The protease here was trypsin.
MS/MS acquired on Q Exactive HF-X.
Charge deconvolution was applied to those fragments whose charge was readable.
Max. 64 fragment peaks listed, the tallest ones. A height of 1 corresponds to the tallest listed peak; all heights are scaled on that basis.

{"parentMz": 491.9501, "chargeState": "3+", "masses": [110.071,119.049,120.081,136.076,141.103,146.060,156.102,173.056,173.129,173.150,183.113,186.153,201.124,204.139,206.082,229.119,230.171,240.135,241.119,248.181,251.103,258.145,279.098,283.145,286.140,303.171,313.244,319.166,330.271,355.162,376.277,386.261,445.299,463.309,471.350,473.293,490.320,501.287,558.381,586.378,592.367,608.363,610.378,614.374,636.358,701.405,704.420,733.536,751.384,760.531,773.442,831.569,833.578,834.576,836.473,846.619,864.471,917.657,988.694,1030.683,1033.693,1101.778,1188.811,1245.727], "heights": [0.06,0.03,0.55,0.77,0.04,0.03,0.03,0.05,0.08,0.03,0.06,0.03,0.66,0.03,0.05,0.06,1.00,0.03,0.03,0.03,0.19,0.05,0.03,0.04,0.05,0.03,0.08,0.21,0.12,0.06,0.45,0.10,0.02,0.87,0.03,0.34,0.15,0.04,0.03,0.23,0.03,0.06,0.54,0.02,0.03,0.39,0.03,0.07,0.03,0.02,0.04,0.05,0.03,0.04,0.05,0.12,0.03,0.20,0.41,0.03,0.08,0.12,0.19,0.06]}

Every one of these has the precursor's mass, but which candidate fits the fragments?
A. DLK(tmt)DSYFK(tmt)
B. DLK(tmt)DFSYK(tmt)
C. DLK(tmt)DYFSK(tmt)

The answer is C. Per candidate, the matched b and y ions number 6 for A, 6 for B and 9 for C.

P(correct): 99%
Fragment matches:
120.081 imm(F)
136.076 imm(Y)
201.124 a2
229.119 b2
230.171 cleaved tag
251.103 DY-CO internal
279.098 DY internal
376.277 y1
445.299 y2-H2O
463.309 y2
471.350 LK(tmt) internal
473.293 K(tmt)D internal
558.381 a3
586.378 b3
592.367 y3-H2O
610.378 y3
636.358 K(tmt)DY internal
701.405 b4
773.442 y4
836.473 a5
864.471 b5
1245.727 y6